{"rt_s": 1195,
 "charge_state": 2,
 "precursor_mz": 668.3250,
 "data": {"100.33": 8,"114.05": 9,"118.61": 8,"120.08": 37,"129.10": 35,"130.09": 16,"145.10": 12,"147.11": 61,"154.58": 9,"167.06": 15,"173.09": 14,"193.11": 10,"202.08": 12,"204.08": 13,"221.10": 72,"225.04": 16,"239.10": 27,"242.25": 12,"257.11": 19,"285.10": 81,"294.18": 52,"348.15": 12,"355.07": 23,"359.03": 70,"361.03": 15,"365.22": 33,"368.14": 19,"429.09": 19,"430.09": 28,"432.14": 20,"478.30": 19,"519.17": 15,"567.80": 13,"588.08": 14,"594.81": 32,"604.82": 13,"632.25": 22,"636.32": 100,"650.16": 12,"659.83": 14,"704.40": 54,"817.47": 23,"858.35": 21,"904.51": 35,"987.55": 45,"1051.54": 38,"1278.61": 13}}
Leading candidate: M(ox)HM(ox)SLPEIAFK, probability 99%
PTMs: oxidation on M1 and oxidation on M3
Monoisotopic mass: 1334.6363 Da
Error: -0.6 ppm
Intensity explained: 67%
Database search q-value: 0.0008
Protein: Lamin-B3 (lmnb3.L, P10999)
Residues: 473-483
Protein's organism: Xenopus laevis
Order taken from the database: P6-E7
Assigned peaks:
* 120.08 = imm F
* 129.10 = y1-H2O+
* 130.09 = y1-NH3+
* 147.11 = y1+
* 221.10 = b2-CH4SO+
* 257.11 = a2+
* 285.10 = b2+
* 294.18 = y2+
* 365.22 = y3+
* 368.14 = b3-CH4SO+
* 432.14 = b3+
* 478.30 = y4+
* 519.17 = b4+
* 594.81 = y10++
* 632.25 = b5+
* 636.32 = prec-CH4SO++
* 704.40 = y6+
* 817.47 = y7+
* 858.35 = b7+
* 904.51 = y8+
* 987.55 = y9-CH4SO+
* 1051.54 = y9+

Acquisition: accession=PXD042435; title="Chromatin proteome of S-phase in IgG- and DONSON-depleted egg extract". The analysed material came from Xenopus laevis. Recorded for this sample: material: egg extract replicating chromatin; fraction: band 07. The peptides result from digestion with trypsin. Acquisition instrument: Orbitrap Fusion Lumos.